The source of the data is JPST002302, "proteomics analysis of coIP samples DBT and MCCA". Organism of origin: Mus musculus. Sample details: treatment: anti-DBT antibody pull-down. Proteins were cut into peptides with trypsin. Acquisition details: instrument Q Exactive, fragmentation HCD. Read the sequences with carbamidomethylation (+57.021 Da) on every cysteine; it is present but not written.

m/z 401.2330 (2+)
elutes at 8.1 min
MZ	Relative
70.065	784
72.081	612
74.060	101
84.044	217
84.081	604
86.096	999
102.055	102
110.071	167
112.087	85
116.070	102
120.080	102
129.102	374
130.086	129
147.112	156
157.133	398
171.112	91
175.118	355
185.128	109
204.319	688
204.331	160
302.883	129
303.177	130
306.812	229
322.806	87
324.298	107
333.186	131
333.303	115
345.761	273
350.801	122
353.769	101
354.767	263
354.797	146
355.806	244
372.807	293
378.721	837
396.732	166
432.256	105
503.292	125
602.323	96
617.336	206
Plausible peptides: {"IANGIASR": "probable"}
Modifications: none | Theoretical neutral mass: 800.4505 Da | Error: +1.2 ppm | Bonds covered: 4 of 7 | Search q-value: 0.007 | Taxon: Mus musculus | Observed mass: 800.451 Da
Peak assignments: 86.096 [imm(L/I)], 112.087 [imm(R-NH3)], 157.133 [a2], 175.118 [y1], 185.128 [b2], 333.186 [y3], 503.292 [y5], 617.336 [y6]